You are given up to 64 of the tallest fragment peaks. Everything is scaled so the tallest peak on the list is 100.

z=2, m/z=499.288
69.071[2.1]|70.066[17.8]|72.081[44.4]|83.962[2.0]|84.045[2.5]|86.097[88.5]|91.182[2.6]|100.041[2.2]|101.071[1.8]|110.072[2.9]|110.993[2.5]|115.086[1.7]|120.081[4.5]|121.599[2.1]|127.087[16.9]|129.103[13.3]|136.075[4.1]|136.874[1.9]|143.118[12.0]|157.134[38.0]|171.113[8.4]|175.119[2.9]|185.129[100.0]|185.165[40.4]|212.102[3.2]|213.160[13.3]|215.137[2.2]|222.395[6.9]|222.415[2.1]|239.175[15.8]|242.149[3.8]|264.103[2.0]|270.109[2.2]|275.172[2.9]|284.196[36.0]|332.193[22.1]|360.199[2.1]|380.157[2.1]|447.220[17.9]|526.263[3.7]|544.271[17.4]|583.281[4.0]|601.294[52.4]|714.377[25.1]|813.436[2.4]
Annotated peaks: y1 +R at 175.119, y6 at 714.377, y7 +V at 813.436, b2 +AI at 185.129, b3 +V at 284.196, a2 at 157.134, internal IV-28 at 185.165, internal IV at 213.160, P immonium at 70.066, V immonium at 72.081, L/I immonium at 86.097
Matches: {"AIVDDVIPR": "more likely than not"}

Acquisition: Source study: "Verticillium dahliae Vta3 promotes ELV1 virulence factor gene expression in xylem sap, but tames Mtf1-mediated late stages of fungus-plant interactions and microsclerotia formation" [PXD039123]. This sample is of Verticillium dahliae JR2 origin. Mycelium grown 5 days in potato dextrose medium; protein extraction, GFP-Trap agarose pull-down, chloroform-methanol extraction, trypsin digest with RapiGest, StageTip cleanup; nanoLC-MS/MS on Q Exactive HF (HCD), MaxQuant/Perseus label-free analysis. Conditions of this sample: strain: JR2; material: mycelium; medium: potato dextrose medium; time: 5 days growth; extract: GFP-Trap pull-down eluate. Proteins were digested with trypsin. Acquisition was done on Q Exactive HF. Peaks come from MaxQuant's processed lists, in which most multiply charged fragments are given as 1+.